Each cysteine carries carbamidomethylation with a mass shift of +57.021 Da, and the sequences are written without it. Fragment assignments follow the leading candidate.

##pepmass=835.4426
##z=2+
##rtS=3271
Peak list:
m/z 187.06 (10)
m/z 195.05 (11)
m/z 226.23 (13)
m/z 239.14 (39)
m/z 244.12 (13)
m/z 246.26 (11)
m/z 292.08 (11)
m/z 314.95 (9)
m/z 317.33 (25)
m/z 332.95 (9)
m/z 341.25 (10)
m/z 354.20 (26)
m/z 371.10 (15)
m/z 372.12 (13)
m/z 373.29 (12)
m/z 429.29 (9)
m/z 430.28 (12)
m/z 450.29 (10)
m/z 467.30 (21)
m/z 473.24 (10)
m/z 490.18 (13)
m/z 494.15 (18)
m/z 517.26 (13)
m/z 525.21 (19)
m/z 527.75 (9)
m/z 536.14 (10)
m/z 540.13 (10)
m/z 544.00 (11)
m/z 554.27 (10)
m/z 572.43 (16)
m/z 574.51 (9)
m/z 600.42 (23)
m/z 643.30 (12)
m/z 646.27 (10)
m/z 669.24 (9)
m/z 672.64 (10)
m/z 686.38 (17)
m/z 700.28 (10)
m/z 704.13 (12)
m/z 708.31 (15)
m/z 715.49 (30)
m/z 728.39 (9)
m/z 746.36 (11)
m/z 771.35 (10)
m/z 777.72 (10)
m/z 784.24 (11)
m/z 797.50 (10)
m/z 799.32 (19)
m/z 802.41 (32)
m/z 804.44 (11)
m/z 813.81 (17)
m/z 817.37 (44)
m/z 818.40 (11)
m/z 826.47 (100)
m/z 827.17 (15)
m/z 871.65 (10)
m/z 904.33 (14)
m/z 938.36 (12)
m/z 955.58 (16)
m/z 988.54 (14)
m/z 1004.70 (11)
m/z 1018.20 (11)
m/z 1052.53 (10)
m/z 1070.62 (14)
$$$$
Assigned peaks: 826.47: precursor-H2O++, 239.14: b2, 802.41: y8, 715.49: y7, 354.20: b3, 317.33: y3, 600.42: y6, 467.30: b4, 955.58: b9, 988.54: y10, 1070.62: b10, 430.28: y4, 1052.53: b10-H2O, 554.27: b5
Peptide: HTDISQSVSN[+0.9840]GLIGIK, probability 0.98
Monoisotopic mass: 1668.8683 Da; Error: +1.4 ppm; Intensity explained: 37%; Bonds covered: 10 of 15; Source protein: Anaphase-promoting complex subunit 4 (Anapc4, Q91W96); Residues: 604-619; Organism: Mus musculus; Measured neutral mass: 1668.871 Da

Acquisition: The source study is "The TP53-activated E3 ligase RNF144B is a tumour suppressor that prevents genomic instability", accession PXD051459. The analysed material came from Mus musculus. The sample: material: oncogene-expressing (E1A, HRas G12V) mouse embryonic fibroblasts; genotype: Rnf144b knockdown (shRNA); medium: DMEM with 10% FBS. The digestion used trypsin. These are HCD spectra acquired on Orbitrap Eclipse. Fragments were measured at unit resolution, so match them within 0.5 m/z.